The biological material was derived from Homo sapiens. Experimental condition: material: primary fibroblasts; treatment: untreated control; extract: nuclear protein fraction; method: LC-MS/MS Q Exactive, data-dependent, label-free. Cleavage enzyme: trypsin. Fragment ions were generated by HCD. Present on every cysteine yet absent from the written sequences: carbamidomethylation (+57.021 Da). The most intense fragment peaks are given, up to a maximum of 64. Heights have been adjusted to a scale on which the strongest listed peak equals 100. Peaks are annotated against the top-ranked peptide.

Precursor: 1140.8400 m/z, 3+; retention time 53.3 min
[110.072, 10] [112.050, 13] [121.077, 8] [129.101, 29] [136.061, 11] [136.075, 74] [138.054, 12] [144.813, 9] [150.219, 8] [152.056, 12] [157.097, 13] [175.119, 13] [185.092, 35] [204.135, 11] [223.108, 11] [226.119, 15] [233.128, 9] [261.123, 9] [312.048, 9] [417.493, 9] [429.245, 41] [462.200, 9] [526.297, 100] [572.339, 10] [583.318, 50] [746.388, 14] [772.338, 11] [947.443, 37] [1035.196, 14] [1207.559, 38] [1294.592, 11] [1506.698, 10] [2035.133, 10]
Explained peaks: 204.135 [y(2) +GK], 429.245 [y(4) +PQ], 526.297 [y(5) +P], 583.318 [y(6) +G], 746.388 [y(7) +Y], 947.443 [y(9) +SN], 1207.559 [y(11) +PY], 1294.592 [y(12) +S], 185.092 [b(2) +PS], 129.101 [y(1)-H2O], 157.097 [a(2)], 226.119 [int PQ], 233.128 [int PY-CO], 261.123 [int PY], 462.200 [int PYSN], 110.072 [immonium H], 136.075 [immonium Y]
Top candidate: PSYGSGYQSHQGQQQSYNQSPYSNYGPPQGK via the M+1 peak
Confidence in the match: 0.90
Mods: none | Theoretical neutral mass: 3418.4875 Da | Share of listed intensity explained: 75% | Source protein: Interleukin enhancer-binding factor 3 (ILF3, Q12906) | Residues: 743-773 | Taxon: Homo sapiens | Neutral mass: 3419.498 Da (M+1 peak)